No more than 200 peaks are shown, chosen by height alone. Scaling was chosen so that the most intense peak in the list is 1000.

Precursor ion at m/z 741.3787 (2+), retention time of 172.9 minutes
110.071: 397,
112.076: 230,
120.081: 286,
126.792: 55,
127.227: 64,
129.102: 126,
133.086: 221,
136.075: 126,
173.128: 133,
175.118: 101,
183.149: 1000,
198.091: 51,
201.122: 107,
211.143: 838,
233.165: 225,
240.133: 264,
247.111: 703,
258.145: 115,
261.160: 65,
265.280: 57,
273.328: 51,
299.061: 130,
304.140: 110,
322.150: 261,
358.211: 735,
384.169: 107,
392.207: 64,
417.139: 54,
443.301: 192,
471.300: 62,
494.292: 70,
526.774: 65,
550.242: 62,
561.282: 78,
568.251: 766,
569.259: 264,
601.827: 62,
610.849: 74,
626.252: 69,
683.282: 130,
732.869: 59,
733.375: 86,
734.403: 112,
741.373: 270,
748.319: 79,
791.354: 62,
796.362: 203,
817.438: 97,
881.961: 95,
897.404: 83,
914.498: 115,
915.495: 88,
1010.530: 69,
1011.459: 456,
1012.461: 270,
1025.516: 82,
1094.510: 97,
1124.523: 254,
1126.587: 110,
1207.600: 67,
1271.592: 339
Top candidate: PIFLNTIDPSHPM
Confidence in the match: confident
Modified residues: none
Formula: C68H104N16O19S
Precursor error: +3.0 ppm
Explained intensity: 72%
Bond coverage: 9 of 12
Taxon: Homo sapiens
Precursor neutral mass: 1480.743 Da
Residues whose order the peaks leave open: P1-I2, P9-S10, P12-M13
Ion assignments: 110.071 -> H immonium, 120.081 -> F immonium, 183.149 -> a2, 211.143 -> b2, 233.165 -> internal-IF-28, 247.111 -> y2, 261.160 -> internal-IF, 304.140 -> internal-PSH-18, 322.150 -> internal-PSH, 358.211 -> b3, 384.169 -> y3, 443.301 -> a4, 471.300 -> b4, 550.242 -> y5-18, 568.251 -> y5, 569.259 -> y5 M+1, 683.282 -> y6, 732.869 -> precursor-17^2, 733.375 -> precursor-17^2 M+1, 741.373 -> precursor^2, 796.362 -> y7, 897.404 -> y8, 914.498 -> b8, 915.495 -> b8 M+1, 1011.459 -> y9, 1012.461 -> y9 M+1, 1124.523 -> y10, 1271.592 -> y11

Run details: Biological source: Homo sapiens. Sample conditions: material: colorectal tissue, microdissected cells (FFPE); clinical group: normal mucosa. Fragmentation technique: HCD.